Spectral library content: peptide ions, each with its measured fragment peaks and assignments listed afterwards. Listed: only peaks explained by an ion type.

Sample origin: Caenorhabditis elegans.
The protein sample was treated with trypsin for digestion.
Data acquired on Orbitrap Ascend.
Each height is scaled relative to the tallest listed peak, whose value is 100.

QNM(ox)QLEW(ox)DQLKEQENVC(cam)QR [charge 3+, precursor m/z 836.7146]
175.119	3	y1
226.082	2	b2-NH3
243.109	3	b2
276.101	2	M(ox)Q internal
303.177	2	y2
373.117	9	b3-NH3
390.143	8	b3
463.207	6	y3
501.176	11	b4-NH3
562.276	4	y4
595.783	6	y9^2
614.260	12	b5-NH3
652.323	2	y10^2
676.319	7	y5
707.348	3	y11-H2O^2
707.842	4	y11-NH3^2
716.358	5	y11^2
742.320	8	b6-H2O
743.305	6	b6-NH3
760.327	9	b6
773.870	4	y12^2
805.361	8	y6
830.710	45	prec-H2O^3
865.899	100	y13-H2O^2
874.908	5	y13^2
930.422	6	y14-H2O^2
930.922	7	y14-H2O^2+i
933.420	11	y7
939.426	15	y14^2
995.968	11	y15^2
1050.991	2	y16-H2O^2
1051.491	5	y16-NH3^2
1059.425	2	b8-H2O
1059.998	6	y16^2
1062.465	19	y8
1101.516	3	y17-CH4SO^2
1133.518	5	y17^2
1190.556	9	y9
1303.641	3	y10
1431.702	3	y11
Match confidence: high

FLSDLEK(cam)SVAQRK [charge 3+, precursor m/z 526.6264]
102.055	2	imm E
120.081	32	imm F
129.102	5	y1-H2O
130.086	2	y1-NH3
147.113	4	y1
233.165	33	a2
261.160	9	b2
437.268	2	y7^2
502.311	4	y4
520.627	4	prec-H2O^3
558.331	7	y9^2
601.377	2	y5
615.844	6	y10^2
650.355	4	y11-H2O^2
659.360	100	y11^2
688.409	6	y6
715.902	18	y12^2
789.435	4	prec^2
873.528	2	y7
Match confidence: high